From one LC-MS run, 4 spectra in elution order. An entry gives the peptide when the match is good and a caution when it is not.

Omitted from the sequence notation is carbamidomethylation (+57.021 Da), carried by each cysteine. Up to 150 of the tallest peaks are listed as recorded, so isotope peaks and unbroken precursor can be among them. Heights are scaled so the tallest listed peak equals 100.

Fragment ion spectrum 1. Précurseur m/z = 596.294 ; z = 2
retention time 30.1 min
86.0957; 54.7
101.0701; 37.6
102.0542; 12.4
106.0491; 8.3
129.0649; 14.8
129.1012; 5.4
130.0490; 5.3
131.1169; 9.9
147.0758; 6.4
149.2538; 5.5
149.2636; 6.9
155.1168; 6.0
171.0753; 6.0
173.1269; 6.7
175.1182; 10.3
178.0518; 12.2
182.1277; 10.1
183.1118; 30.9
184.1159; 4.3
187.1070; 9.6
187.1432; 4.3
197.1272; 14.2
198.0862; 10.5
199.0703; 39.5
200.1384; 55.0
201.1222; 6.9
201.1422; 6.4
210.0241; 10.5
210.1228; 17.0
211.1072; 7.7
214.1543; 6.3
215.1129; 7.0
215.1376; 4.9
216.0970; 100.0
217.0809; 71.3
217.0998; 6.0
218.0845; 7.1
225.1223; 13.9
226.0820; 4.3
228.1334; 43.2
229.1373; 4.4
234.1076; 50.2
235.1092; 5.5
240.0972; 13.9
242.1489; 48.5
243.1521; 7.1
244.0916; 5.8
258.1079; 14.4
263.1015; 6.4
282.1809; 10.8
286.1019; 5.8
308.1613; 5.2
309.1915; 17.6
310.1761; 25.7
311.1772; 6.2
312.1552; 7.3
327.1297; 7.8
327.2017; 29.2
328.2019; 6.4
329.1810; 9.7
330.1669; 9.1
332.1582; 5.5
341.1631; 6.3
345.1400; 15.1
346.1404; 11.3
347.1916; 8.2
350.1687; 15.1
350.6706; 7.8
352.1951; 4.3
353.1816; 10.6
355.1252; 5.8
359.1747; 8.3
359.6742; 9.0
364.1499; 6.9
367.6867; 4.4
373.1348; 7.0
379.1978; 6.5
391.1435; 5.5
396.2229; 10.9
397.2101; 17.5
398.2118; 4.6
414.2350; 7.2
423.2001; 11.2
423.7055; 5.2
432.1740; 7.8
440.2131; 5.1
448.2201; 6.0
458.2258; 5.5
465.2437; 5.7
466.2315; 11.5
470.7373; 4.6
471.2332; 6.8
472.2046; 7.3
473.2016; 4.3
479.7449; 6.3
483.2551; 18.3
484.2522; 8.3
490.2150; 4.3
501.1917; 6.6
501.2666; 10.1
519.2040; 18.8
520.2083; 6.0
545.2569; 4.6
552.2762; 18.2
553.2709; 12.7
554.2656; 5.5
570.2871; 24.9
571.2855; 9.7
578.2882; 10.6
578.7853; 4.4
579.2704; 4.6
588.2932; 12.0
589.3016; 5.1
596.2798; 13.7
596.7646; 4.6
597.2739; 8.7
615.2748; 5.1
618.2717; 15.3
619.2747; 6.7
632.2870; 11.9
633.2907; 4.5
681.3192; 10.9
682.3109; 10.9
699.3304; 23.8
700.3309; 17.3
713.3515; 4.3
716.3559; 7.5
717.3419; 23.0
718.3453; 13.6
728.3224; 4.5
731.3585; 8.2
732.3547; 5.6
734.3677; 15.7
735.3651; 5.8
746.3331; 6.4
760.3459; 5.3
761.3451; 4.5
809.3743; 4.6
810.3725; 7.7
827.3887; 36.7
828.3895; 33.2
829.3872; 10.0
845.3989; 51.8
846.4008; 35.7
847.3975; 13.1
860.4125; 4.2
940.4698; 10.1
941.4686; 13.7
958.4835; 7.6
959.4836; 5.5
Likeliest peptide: QVVSSSEQLQS - confident
Cleavages seen: 9 of 10
Specificity: one end was not made by the enzyme
Ion assignments: 86.0957 immonium L/I, 101.0701 a1, 102.0542 immonium E, 106.0491 y1, 187.1070 int VS, 200.1384 a2, 201.1422 a2 13C, 210.1228 b2-H2O, 211.1072 b2-NH3, 214.1543 int QL-CO, 216.0970 y2-H2O, 217.0809 y2-NH3, 217.0998 y2-H2O 13C, 218.0845 y2-NH3 13C, 228.1334 b2, 229.1373 b2 13C, 234.1076 y2, 235.1092 y2 13C, 240.0972 int EQ-H2O, 242.1489 int QL, 243.1521 int QL 13C, 258.1079 int EQ, 309.1915 b3-H2O, 310.1761 b3-NH3, 311.1772 b3-NH3 13C, 327.1297 int SEQ-H2O, 327.2017 b3, 328.2019 b3 13C, 329.1810 y3-H2O, 330.1669 y3-NH3, 345.1400 int SEQ, 347.1916 y3, 391.1435 int SSSE, 396.2229 b4-H2O, 397.2101 b4-NH3, 398.2118 b4-NH3 13C, 414.2350 b4, 432.1740 int SSEQ, 458.2258 y4-NH3, 483.2551 b5-H2O, 501.2666 b5, 570.2871 b6-H2O, 571.2855 b6-H2O 13C, 588.2932 b6, 589.3016 b6 13C, 699.3304 b7-H2O, 700.3309 b7-H2O 13C, 717.3419 b7, 718.3453 b7 13C, 760.3459 y7-H2O, 761.3451 y7-H2O 13C, 827.3887 b8-H2O, 828.3895 b8-H2O 13C, 829.3872 b8-H2O 13C2, 845.3989 b8, 846.4008 b8 13C, 847.3975 b8 13C2, 940.4698 b9-H2O, 958.4835 b9, 959.4836 b9 13C

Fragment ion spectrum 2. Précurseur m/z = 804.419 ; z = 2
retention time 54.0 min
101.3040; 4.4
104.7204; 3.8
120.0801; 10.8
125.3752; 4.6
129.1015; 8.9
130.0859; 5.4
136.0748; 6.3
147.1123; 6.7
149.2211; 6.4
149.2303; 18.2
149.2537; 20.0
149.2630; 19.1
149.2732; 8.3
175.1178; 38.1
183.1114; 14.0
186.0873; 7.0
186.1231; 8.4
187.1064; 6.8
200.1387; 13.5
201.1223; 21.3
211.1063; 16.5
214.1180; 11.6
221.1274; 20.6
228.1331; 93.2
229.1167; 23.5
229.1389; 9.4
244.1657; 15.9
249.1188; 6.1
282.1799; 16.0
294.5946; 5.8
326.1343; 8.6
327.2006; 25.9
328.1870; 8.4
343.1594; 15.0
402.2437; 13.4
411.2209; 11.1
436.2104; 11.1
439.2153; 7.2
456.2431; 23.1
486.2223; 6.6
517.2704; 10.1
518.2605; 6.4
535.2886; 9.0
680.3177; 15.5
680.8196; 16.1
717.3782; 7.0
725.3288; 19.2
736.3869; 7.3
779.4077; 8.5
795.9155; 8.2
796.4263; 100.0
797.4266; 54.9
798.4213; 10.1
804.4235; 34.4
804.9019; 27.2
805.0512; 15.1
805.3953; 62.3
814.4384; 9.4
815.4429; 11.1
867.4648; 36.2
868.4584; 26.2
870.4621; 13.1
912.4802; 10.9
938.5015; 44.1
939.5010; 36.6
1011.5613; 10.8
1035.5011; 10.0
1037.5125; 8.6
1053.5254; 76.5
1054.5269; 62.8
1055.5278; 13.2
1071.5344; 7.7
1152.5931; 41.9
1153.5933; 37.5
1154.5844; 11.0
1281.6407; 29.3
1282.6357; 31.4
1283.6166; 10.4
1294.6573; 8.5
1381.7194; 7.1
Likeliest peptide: no confident match

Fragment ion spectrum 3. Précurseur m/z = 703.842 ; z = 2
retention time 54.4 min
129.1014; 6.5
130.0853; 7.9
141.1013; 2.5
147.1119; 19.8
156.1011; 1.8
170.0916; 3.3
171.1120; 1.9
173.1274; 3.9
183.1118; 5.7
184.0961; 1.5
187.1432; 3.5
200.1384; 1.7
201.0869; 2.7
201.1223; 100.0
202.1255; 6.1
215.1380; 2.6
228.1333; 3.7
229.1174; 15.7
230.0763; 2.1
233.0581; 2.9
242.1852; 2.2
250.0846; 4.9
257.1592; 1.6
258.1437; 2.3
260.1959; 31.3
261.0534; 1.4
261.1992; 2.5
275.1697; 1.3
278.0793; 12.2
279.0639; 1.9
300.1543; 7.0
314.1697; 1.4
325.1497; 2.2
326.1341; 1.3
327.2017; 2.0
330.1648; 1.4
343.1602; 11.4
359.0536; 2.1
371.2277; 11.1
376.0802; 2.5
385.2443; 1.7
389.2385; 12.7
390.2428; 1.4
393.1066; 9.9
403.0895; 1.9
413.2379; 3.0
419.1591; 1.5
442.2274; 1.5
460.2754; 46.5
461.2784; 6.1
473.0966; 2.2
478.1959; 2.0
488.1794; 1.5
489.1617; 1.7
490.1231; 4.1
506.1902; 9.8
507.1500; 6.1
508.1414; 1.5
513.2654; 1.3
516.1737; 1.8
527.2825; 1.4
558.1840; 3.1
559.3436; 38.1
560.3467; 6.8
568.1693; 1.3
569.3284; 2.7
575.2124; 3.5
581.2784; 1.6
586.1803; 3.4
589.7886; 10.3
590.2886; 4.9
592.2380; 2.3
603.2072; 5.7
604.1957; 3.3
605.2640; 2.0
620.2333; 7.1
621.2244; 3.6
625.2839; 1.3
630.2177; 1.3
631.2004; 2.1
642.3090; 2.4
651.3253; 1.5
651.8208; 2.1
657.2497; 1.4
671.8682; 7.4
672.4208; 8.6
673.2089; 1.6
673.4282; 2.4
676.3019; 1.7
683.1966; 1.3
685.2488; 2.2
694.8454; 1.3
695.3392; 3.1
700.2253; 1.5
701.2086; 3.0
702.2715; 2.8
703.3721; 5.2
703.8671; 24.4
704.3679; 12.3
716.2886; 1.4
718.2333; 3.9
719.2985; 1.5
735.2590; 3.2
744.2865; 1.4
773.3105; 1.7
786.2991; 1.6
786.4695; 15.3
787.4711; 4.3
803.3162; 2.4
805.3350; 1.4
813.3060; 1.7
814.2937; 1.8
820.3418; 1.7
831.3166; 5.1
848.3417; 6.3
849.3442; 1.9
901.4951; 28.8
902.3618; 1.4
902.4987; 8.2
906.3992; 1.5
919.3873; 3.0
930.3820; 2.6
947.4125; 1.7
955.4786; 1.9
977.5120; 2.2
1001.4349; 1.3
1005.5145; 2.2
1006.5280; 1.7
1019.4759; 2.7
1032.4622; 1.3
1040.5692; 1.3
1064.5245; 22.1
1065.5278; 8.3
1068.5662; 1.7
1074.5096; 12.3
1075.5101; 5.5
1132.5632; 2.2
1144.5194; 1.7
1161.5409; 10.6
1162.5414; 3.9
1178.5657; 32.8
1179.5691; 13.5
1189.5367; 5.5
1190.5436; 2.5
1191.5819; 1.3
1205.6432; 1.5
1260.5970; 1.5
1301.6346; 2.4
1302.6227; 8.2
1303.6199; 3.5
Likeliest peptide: VENM[Dioxidation]ENVLGELK - leaning
Ion assignments: 129.1014 y1-H2O, 130.0853 y1-NH3, 147.1119 y1, 171.1120 int LG, 201.1223 a2, 202.1255 a2 13C, 229.1174 b2, 242.1852 y2-H2O, 250.0846 int NM[Dioxidation]-CO, 260.1959 y2, 261.1992 y2 13C, 278.0793 int NM[Dioxidation], 300.1543 int LGE, 325.1497 b3-H2O, 326.1341 b3-NH3, 327.2017 int NVL, 343.1602 b3, 371.2277 y3-H2O, 389.2385 y3, 390.2428 y3 13C, 413.2379 int LGEL, 478.1959 a4, 488.1794 b4-H2O, 489.1617 b4-NH3, 506.1902 b4, 559.3436 y5, 560.3467 y5 13C, 581.2784 y10-NH3^2, 589.7886 y10^2, 590.2886 y10^2 13C, 820.3418 a7, 831.3166 b7-NH3, 848.3417 b7, 849.3442 b7 13C, 901.4951 y8, 902.4987 y8 13C, 1064.5245 y9, 1065.5278 y9 13C, 1161.5409 y10-NH3, 1162.5414 y10-NH3 13C, 1178.5657 y10, 1179.5691 y10 13C

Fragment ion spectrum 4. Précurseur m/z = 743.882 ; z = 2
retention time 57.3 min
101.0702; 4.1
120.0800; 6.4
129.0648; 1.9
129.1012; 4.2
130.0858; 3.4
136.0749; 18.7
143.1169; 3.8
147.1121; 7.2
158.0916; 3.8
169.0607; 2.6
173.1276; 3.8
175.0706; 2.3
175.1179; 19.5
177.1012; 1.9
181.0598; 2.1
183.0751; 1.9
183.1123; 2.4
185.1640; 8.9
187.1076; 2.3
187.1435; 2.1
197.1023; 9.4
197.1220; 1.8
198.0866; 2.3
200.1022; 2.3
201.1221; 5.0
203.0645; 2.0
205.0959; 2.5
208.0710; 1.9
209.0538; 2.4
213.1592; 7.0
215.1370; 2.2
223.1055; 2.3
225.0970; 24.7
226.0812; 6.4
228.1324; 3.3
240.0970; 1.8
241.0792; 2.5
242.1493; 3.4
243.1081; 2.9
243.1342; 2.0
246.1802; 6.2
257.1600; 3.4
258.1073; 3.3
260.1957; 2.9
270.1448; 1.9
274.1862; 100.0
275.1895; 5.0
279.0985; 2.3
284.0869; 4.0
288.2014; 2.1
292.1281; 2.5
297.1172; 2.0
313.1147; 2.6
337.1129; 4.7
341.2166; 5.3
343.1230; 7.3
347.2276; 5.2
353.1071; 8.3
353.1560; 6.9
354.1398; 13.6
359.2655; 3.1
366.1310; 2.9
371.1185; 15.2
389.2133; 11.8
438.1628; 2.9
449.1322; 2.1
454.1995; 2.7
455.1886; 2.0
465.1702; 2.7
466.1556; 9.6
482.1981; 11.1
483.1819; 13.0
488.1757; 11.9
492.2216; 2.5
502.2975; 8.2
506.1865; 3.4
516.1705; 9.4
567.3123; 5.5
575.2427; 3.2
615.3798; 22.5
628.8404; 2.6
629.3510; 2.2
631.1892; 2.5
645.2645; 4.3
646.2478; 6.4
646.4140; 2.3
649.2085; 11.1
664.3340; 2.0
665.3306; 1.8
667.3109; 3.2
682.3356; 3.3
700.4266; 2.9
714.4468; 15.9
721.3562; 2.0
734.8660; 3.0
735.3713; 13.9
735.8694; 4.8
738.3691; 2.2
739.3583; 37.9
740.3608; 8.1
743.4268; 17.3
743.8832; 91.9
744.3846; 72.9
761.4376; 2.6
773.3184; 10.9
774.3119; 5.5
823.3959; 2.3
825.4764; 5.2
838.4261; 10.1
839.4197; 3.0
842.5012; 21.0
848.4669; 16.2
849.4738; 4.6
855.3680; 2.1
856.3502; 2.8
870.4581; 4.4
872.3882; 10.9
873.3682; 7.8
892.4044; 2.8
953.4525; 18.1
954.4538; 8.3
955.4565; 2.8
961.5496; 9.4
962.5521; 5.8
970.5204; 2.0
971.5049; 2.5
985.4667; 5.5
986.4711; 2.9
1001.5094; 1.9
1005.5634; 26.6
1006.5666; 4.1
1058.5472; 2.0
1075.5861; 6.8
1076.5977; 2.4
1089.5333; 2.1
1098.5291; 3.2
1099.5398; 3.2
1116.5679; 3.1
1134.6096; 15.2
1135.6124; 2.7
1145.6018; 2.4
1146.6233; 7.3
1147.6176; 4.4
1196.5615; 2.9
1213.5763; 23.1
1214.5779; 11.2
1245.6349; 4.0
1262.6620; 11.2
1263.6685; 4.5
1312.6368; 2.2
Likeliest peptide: QNQE[Dehydrated]YQVLLDVR - leaning
Ion assignments: 101.0702 a1, 136.0749 immonium Y, 158.0916 y1-NH3, 175.1179 y1, 185.1640 int VL-CO, 213.1592 int VL, 225.0970 b2-H2O, 226.0812 b2-NH3, 228.1324 int QV, 240.0970 int QE[Dehydrated], 243.1081 b2, 257.1600 y2-NH3, 274.1862 y2, 275.1895 y2 13C, 292.1281 int YQ, 341.2166 int QVL, 353.1560 b3-H2O, 354.1398 b3-NH3, 389.2133 y3, 454.1995 a4, 465.1702 b4-NH3, 482.1981 b4, 502.2975 y4, 615.3798 y5, 645.2645 b5, 714.4468 y6, 735.3713 parent-NH3^2, 735.8694 parent-NH3^2 13C, 743.8832 parent^2, 744.3846 parent^2 13C, 773.3184 b6, 825.4764 y7-NH3, 842.5012 y7, 855.3680 b7-NH3, 872.3882 b7, 985.4667 b8, 986.4711 b8 13C, 1005.5634 y8, 1006.5666 y8 13C, 1196.5615 b10-NH3, 1213.5763 b10, 1214.5779 b10 13C, 1312.6368 b11

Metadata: The peptides result from digestion with trypsin. Spectra were acquired on Orbitrap Fusion Lumos.